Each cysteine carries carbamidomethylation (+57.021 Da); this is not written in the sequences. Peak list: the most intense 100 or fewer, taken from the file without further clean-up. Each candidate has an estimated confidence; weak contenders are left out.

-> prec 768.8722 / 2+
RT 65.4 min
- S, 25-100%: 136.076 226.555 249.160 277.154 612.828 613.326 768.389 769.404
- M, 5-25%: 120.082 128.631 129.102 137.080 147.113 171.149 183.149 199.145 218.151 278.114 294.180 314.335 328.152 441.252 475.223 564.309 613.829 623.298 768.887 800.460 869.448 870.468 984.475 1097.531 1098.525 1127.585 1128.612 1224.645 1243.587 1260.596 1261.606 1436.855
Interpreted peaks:
- y1, 147.113
- y2, 294.180
- y3, 441.252
- y7, 869.448
- y9, 1097.531
- y10, 1260.596
- b2, 277.154
- b10, 1243.587
- y1-H2O, 129.102
- a2, 249.160
- int(YN), 278.114
- int(PTE), 328.152
- int(PTEF), 475.223
- Imm-F, 120.082
- Imm-Y, 136.076
- Imm-Y isotope, 137.080
- y10 isotope, 1261.606
Interpretation: IYYNNTPTEFFK
How sure: 0.99
Modifications: none | Molecular formula: C74H101N15O21 | Share of listed intensity explained: 42% | Cleavages seen: 6 of 11 | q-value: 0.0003 | Source protein: Cyclase (FOMPIDRAFT_1051572, S8FIZ1) | Precursor neutral mass: 1535.730 Da | Residues whose order the peaks leave open: I1-Y2, T6-E9

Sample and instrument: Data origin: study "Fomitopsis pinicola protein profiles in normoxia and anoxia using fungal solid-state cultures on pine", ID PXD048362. The sample is from Fomitopsis pinicola. Proteolytic enzyme: trypsin. Data were collected on Orbitrap Exploris 480.